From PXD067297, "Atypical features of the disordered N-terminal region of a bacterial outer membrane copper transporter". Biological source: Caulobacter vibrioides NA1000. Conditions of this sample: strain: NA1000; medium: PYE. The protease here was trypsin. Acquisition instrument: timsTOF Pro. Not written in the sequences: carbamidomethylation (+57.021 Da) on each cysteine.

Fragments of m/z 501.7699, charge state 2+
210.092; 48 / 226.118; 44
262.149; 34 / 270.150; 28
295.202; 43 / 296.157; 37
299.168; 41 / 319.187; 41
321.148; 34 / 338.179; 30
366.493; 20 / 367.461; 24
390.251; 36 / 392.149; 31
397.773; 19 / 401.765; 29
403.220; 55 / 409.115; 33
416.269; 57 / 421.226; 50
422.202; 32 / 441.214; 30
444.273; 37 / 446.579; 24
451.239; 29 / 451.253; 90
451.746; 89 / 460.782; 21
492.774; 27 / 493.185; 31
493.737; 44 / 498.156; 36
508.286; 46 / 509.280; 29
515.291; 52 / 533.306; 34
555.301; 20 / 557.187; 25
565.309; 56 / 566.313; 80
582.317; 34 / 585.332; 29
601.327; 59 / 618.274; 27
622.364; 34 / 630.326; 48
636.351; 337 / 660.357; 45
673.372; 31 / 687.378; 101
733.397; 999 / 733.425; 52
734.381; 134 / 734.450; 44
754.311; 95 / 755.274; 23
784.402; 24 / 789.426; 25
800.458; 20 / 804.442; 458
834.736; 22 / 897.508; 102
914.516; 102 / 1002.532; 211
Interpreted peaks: int. PAG at 226.12, b3+ at 270.15, y2+ at 338.18, y9++ at 451.25, parent-H2O++ at 492.77, y4+ at 508.29, y5+ at 565.31, y6+ at 636.35, y7+ at 733.40, y8+ at 804.44
Proposed sequence: TPAPAGAVYR, 0.99
PTMs: none
Monoisotopic mass: 1001.5294 Da
Intensity explained: 46%
Cleavages seen: 7 of 9
Precursor neutral mass: 1001.525 Da
Cleavage: one end was not made by the enzyme
Order taken from the database: A7-V8, Y9-R10